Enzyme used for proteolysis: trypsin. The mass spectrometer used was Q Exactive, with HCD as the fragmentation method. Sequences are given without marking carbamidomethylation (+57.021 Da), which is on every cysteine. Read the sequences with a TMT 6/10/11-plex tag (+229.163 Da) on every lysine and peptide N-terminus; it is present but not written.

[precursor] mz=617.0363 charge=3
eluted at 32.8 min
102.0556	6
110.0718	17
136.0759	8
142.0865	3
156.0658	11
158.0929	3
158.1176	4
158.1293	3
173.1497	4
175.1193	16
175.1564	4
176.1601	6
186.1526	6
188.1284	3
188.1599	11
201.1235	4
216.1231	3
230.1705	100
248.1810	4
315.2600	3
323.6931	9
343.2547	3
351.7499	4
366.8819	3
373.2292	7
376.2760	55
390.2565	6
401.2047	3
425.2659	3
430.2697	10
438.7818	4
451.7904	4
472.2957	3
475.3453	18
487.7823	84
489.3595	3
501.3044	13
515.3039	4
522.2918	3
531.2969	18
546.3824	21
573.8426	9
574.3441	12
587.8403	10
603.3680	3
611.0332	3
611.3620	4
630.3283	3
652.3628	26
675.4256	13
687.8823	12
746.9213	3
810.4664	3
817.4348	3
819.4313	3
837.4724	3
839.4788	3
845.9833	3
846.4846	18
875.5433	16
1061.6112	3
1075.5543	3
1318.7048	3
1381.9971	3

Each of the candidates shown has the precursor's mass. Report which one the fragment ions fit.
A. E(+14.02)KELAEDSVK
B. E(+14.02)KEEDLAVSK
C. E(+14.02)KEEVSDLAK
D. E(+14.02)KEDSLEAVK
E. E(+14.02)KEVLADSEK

Pick D, E(+14.02)KEDSLEAVK. b and y ions that find a matching peak: 5 for A, 3 for B, 5 for C, 12 for D and 3 for E.

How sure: probable, 85%
Labelled peaks:
- 102.0556: imm E
- 201.1235: internal SL
- 230.1705: cleaved tag
- 373.2292: b1
- 376.2760: y1
- 401.2047: internal SLEA
- 430.2697: b3 2+
- 475.3453: y2
- 487.7823: b4 2+
- 522.2918: b5-H2O 2+
- 531.2969: b5 2+
- 546.3824: y3
- 587.8403: b6 2+
- 611.0332: precursor-H2O 3+
- 611.3620: precursor-NH3 3+
- 652.3628: b7 2+
- 675.4256: y4
- 687.8823: b8 2+
- 875.5433: y6